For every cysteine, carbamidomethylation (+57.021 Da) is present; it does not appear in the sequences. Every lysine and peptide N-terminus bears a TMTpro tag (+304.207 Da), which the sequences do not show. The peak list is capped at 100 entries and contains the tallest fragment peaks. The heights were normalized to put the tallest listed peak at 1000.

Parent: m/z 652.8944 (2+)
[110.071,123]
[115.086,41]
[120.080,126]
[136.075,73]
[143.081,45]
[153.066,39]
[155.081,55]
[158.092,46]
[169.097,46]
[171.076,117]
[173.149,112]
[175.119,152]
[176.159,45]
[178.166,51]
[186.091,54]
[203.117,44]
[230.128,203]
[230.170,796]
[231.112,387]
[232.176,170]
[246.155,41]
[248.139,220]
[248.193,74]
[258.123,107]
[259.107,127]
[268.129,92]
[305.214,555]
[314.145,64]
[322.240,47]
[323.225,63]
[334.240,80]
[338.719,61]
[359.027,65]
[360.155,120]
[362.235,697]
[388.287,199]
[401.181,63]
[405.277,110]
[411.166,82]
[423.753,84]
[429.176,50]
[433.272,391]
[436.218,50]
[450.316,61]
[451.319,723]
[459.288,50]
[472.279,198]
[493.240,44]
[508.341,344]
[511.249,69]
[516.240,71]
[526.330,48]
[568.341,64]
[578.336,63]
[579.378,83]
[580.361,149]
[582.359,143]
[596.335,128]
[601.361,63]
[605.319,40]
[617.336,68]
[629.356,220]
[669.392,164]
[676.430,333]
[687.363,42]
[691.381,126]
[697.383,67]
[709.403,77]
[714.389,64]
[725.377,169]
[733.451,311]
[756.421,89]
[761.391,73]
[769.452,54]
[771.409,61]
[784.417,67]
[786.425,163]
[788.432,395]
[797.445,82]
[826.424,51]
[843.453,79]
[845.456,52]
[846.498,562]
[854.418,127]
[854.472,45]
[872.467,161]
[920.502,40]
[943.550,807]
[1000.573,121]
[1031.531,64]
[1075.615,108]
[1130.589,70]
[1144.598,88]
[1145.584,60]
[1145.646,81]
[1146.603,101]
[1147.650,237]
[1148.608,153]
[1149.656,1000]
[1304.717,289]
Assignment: GPP[+15.9949]GPAGK
Confidence: strong
Mods: oxidation on P3 | Chemical formula: C46[13C]14H99N11[15N]4O16 | Monoisotopic mass: 1303.7745 Da | Precursor error: -0.2 ppm | Share of listed intensity explained: 36% | Neutral mass: 1303.774 Da
Annotation: y7 = 943.55 | y1 = 451.32 | b1 = 362.24 | y6 = 846.50 | whole tag = 305.21 | y2 = 508.34 | y4 = 676.43 | y5 = 733.45 | b4 = 629.36 | y7(2+) = 472.28 | internal PP[+15.9949]G = 268.13 | y6(2+) = 423.75 | y3 = 579.38 | b6 = 797.45 | a1 = 334.24 | a4 = 601.36 | y4(2+) = 338.72 | a6 = 769.45 | b2 = 459.29 | internal PP[+15.9949]GPA = 436.22 | b7 = 854.47 | internal PP[+15.9949]GPAG = 493.24

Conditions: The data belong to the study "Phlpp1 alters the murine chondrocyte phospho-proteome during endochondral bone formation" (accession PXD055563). This one is from Mus musculus. Recorded for this sample: material: chondrocytes; extract: total protein (unenriched); fraction: 10. Protease used: trypsin. Mass spectrometer: Orbitrap Fusion Lumos.